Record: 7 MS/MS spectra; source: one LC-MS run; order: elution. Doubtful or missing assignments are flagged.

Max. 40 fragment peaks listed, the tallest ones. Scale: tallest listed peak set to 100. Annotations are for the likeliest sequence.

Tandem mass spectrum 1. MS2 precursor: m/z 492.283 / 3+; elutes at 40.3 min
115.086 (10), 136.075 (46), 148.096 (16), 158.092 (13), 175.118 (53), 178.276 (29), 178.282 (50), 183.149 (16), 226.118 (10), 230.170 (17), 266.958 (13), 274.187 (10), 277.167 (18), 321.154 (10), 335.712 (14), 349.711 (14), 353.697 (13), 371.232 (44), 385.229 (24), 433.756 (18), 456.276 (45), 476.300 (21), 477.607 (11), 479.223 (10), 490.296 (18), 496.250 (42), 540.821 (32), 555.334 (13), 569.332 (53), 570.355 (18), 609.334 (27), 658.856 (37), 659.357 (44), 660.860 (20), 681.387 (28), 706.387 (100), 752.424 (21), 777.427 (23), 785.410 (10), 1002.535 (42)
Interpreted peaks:
- 136.08: imm Y
- 158.09: y1-NH3
- 175.12: y1
- 226.12: internal PQ
- 230.17: cleaved tag
- 277.17: b3-NH3++
- 321.15: y2-NH3
- 349.71: b4++
- 353.70: y6++
- 385.23: b5++
- 433.76: b6++
- 456.28: b2-NH3
- 479.22: y4-NH3
- 490.30: b7++
- 496.25: y4
- 540.82: b8++
- 569.33: b9++
- 570.36: b3
- 609.33: y5
- 681.39: b4-NH3
- 706.39: y6
- 752.42: b5-NH3
- 777.43: y7
- 1002.54: y9
Proposed sequence: [TMT6plex]-SRPQAPITGYR (firm, 99%)
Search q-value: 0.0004

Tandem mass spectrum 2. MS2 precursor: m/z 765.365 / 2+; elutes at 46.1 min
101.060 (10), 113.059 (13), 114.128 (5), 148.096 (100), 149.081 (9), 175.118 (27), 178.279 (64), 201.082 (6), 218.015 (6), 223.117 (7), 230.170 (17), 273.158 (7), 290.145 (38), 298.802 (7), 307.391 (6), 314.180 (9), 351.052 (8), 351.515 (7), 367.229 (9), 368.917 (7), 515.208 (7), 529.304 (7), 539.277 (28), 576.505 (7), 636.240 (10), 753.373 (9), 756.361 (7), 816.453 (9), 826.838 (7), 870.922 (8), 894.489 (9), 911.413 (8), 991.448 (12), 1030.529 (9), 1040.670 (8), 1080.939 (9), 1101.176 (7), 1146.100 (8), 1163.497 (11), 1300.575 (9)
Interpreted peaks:
- 175.12: y1
- 230.17: cleaved tag
- 290.15: y2
- 367.23: b1
- 539.28: b3
- 636.24: y5
- 756.36: precursor-H2O++
- 894.49: b6
- 991.45: y8
- 1163.50: y10
Proposed sequence: [TMT6plex]-HGDLLEC[Carbamidomethyl]ADDR (firm, 99%)
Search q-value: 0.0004

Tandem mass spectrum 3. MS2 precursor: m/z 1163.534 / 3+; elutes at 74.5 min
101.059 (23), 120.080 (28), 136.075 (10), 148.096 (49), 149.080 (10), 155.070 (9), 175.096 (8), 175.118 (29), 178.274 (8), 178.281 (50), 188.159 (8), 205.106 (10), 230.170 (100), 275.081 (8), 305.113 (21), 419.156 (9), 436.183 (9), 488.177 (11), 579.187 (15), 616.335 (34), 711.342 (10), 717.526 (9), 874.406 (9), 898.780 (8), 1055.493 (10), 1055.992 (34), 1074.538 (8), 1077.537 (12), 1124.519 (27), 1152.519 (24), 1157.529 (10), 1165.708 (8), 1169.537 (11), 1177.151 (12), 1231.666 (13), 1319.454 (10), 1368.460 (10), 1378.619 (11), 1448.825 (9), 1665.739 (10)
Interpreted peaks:
- 120.08: imm F
- 136.08: imm Y
- 175.12: y1
- 230.17: cleaved tag
- 436.18: internal YTGN
- 616.34: y8++
- 711.34: y6
- 874.41: y7
- 1055.49: y15++
- 1055.99: y15++ 13C
- 1124.52: a7
- 1152.52: b7
- 1157.53: precursor-NH3+++
- 1231.67: y8
- 1378.62: b9
Proposed sequence: [TMT6plex]-GFNC[Carbamidomethyl]ESK[Succinyl]PEPEETC[Carbamidomethyl]FDK[TMT6plex]YTGNTYR picked at isotope +1 (tentative, 40%)

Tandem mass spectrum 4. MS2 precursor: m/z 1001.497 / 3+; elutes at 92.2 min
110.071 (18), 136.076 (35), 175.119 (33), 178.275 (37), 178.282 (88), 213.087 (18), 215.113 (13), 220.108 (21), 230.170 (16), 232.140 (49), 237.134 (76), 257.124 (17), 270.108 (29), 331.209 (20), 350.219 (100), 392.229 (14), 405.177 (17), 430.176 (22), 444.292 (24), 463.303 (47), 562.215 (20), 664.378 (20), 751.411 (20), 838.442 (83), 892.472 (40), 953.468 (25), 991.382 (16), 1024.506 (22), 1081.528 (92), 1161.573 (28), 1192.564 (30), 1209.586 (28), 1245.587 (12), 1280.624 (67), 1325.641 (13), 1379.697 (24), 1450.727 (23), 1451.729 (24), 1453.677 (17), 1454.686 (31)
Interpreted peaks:
- 110.07: imm H
- 136.08: imm Y
- 175.12: y1
- 213.09: internal PD
- 215.11: y2-NH3
- 232.14: y2
- 237.13: b2
- 257.12: internal AQG
- 270.11: internal PDG
- 331.21: y3
- 350.22: b3
- 430.18: internal PSMN
- 444.29: y4
- 463.30: b4
- 562.22: internal PDGYE
- 664.38: y6
- 751.41: y7
- 838.44: y8
- 892.47: b8
- 953.47: y9
- 1024.51: y10
- 1081.53: y11
- 1161.57: b11
- 1192.56: y12-NH3
- 1209.59: y12
- 1280.62: y13
- 1379.70: y14
- 1450.73: y15
- 1451.73: y15 13C
- 1453.68: b13
- 1454.69: b13 13C
Proposed sequence: VHILPSMNPDGYEVAVAQGADSSGYLVGR (firm, 99%)
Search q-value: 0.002

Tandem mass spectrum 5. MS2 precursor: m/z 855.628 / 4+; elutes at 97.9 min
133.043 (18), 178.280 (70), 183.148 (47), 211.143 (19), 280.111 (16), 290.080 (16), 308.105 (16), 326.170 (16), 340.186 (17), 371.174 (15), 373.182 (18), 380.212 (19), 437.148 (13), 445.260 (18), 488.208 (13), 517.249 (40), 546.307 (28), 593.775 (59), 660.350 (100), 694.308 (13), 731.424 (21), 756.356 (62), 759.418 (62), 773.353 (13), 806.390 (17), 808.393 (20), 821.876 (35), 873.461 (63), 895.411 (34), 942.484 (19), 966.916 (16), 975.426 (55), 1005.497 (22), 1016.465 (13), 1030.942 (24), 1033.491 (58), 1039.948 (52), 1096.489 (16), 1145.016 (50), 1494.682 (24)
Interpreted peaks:
- 133.04: imm C(cam)
- 183.15: internal PI-CO
- 211.14: internal PI
- 280.11: internal C[Carbamidomethyl]F-CO
- 290.08: internal EC[Carbamidomethyl]
- 308.11: internal C[Carbamidomethyl]F
- 326.17: internal PLD
- 340.19: internal PIE
- 371.17: internal C[Carbamidomethyl]PI
- 373.18: y3-H3PO4
- 437.15: internal EC[Carbamidomethyl]F
- 445.26: b2
- 488.21: y4-H3PO4
- 546.31: b3
- 593.78: y10-H3PO4++
- 660.35: b4
- 731.42: a5
- 756.36: y13-H3PO4++
- 759.42: b5
- 773.35: y6-H3PO4
- 821.88: y14-H3PO4++
- 873.46: b6
- 895.41: y15-H3PO4++
- 975.43: y16-H3PO4++
- 1005.50: a7
- 1016.47: b7-NH3
- 1033.49: b7
- 1039.95: y17-H3PO4++
- 1096.49: y18-H3PO4++
- 1145.02: y19-H3PO4++
Proposed sequence: [TMT6plex]-TNTNVNC[Carbamidomethyl]PIEC[Carbamidomethyl]FMPLDVQADREDS[Phospho]RE (good, 95%)
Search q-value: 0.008

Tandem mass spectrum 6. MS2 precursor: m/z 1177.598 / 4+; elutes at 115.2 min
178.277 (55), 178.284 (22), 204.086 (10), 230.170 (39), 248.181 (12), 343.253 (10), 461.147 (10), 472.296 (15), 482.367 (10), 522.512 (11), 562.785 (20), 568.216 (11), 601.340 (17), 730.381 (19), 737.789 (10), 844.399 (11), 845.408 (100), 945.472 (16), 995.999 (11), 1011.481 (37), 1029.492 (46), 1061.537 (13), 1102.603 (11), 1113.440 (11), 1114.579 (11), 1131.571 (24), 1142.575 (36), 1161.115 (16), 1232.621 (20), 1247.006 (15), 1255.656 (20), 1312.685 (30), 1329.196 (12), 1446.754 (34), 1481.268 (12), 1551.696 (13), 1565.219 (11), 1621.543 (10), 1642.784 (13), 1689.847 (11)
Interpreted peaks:
- 230.17: cleaved tag
- 343.25: b1
- 472.30: b2
- 601.34: b3
- 730.38: b4
- 845.41: b5
- 945.47: y8
- 1011.48: b7-H2O
- 1029.49: b7
- 1114.58: a8
- 1131.57: y10
- 1142.58: b8
- 1232.62: y11
- 1255.66: b9
- 1312.69: b10
- 1446.75: y13
- 1689.85: y15
Proposed sequence: [TMT6plex]-LEEEDPSLLGLMQGYM[Oxidation]QHATK[TMT6plex]TAQDTLTSVQESQVAQR (tentative, 45%); or [TMT6plex]-LEEEDPSLLGLM[Oxidation]QGYMQHATK[TMT6plex]TAQDTLTSVQESQVAQR (tentative, 40%)

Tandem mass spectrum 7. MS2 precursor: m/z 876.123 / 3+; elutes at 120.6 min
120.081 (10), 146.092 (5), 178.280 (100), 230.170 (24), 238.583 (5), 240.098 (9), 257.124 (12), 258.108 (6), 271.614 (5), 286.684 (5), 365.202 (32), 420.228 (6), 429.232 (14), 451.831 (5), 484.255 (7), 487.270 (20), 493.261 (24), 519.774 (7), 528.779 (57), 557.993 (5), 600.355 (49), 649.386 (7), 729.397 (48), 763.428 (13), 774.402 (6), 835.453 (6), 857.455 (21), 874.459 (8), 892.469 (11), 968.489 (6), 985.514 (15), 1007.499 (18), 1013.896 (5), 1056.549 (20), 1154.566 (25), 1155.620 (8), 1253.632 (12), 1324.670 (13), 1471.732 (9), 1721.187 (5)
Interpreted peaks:
- 120.08: imm F
- 230.17: cleaved tag
- 240.10: internal EQ-H2O
- 257.12: internal QQ
- 258.11: internal EQ
- 487.27: b3
- 600.36: b4
- 649.39: y3
- 729.40: b5
- 763.43: y4
- 857.46: b6
- 874.46: y5-H2O
- 892.47: y5
- 968.49: b7-NH3
- 985.51: b7
- 1007.50: y6
- 1056.55: b8
- 1154.57: y7
- 1155.62: b9
- 1253.63: y8
- 1324.67: y9
- 1471.73: y10
Proposed sequence: [TMT6plex]-AADIEQQAVFAVFDENK[TMT6plex]SW (firm, 99%)
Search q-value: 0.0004

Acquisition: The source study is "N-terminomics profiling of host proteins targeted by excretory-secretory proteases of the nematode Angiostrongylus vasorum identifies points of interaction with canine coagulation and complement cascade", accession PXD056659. Species listed for the study: Canis lupus familiaris and Angiostrongylus vasorum. The sample: material: serum; health: healthy; tmt channels: Angiostrongylus vasorum ESP-treated and PBS control, 5 dogs each; extract: post-polymer N-terminal peptides (TAILS). Protease: trypsin. Tandem mass spectra were obtained on Orbitrap Fusion Lumos by means of HCD fragmentation.